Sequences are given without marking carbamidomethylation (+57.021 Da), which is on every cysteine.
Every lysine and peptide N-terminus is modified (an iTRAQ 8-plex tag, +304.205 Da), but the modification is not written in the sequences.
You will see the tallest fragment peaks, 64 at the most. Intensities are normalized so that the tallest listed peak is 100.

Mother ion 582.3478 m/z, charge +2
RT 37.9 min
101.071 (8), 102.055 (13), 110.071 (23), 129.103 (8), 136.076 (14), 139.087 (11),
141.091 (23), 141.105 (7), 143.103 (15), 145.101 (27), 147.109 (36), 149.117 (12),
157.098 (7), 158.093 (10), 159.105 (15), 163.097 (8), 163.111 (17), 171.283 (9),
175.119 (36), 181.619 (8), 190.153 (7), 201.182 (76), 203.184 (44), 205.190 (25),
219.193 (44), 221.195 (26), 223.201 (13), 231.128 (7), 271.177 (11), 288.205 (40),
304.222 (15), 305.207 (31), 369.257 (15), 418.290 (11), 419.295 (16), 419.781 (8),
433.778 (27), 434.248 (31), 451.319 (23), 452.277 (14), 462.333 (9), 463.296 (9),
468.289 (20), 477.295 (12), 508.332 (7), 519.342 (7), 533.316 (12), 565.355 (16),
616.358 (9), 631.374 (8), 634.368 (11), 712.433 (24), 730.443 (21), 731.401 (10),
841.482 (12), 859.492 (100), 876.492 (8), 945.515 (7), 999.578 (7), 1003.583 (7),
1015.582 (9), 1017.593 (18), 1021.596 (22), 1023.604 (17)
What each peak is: 175.119 = y1; 288.205 = y2; 631.374 = y5; 730.443 = y6; 434.248 = b1; 533.316 = b2; 634.368 = b3; 876.492 = b5; 158.093 = y1-NH3; 271.177 = y2-NH3; 712.433 = y6-H2O; 616.358 = b3-H2O; 102.055 = imm. E
Potential peptides:
#1 EVTLELR, very likely
Molecular formula: C44[13C]7H90N13[15N]O16
Theoretical neutral mass: 1162.6864 Da
Error: -4.6 ppm
Cleavages seen: 5 of 6
Measured neutral mass: 1162.681 Da
Stretches of unproven order: L4-E5

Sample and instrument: In terms of species, the sample is from Capra hircus. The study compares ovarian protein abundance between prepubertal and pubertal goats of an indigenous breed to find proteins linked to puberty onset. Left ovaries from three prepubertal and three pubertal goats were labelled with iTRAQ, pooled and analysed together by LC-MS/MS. Sample details: strain: Anhui white goat; material: ovary; itraq mix: prepubertal and pubertal ovaries. Digestion: trypsin. Recorded on Q Exactive HF.